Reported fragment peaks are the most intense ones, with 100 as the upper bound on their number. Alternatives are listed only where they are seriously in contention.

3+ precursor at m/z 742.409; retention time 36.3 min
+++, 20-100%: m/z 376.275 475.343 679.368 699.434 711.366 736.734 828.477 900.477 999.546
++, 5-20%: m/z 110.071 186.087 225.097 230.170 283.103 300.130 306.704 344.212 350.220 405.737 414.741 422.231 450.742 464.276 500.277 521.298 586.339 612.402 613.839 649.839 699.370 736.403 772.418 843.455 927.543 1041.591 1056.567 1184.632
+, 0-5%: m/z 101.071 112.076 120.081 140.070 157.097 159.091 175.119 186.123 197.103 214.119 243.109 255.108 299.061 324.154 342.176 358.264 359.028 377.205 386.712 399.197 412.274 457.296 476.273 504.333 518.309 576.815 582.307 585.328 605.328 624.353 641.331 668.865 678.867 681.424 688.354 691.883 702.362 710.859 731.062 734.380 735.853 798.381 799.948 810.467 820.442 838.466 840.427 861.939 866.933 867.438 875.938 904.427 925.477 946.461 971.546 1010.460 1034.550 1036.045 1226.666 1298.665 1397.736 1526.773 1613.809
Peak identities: y1 +K(tmt) = 376.275; y2 +V = 475.343; y3 +H = 612.402; y3++ = 306.704; y4 +S = 699.434; y4++ = 350.220; y5 +E = 828.477; y5++ = 414.741; y6 +V = 927.543; y6++ = 464.276; y7 +N = 1041.591; y7++ = 521.298; y8++ +Q = 585.328; y9 +G = 1226.666; y9++ = 613.839; y11++ +GV = 691.883; y13++ +WA = 820.442; b1 +(tmt)-N = 344.212; b2 +L = 457.296; b3 +E = 586.339; b4 +W = 772.418; b5 +A = 843.455; b6 +G = 900.477; b7 +V = 999.546; b8 +G = 1056.567; b9 +Q = 1184.632; b10 +N = 1298.665; b11 +V = 1397.736; b12 +E = 1526.773; b13 +S = 1613.809; b14++ +H = 875.938; b15++ +V = 925.477; y1-H2O = 358.264; y4-H2O = 681.424; y5-H2O = 810.467; y5-H2O++ = 405.737; y8-NH3++ = 576.815; y9-NH3++ = 605.328; b14-H2O++ = 866.933; a7 = 971.546; prec-H2O+++ = 736.403; prec-NH3+++ = 736.734; int GV = 157.097; int GQ = 186.087; int NV-CO = 186.123; int SH-CO = 197.103; int NV = 214.119; int SH = 225.097; int QN = 243.109; int GQN = 300.130; int QNV = 342.176; int VGQN = 399.197; imm. Q = 101.071; imm. H = 110.071; imm. W = 159.091; cleaved tag = 230.170; b14-H2O++ isotope = 867.438
Possible identities:
1. (tmt)-NLEWAGVGQNVESHVK(tmt) (0.99)
Molecular formula: C93[13C]8H159N25[15N]2O29 | Calculated mass: 2224.2006 Da | Intensity explained: 65% | Residues the ladder does not order: none

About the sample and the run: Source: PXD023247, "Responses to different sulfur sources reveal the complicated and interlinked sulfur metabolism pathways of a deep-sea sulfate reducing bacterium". Sample organism: Oceanidesulfovibrio marinus. Sample details: run type: fraction series; strain: CS1; material: cells. The digestion used trypsin. Peptides were fragmented with HCD and the spectra were recorded on Q Exactive Plus.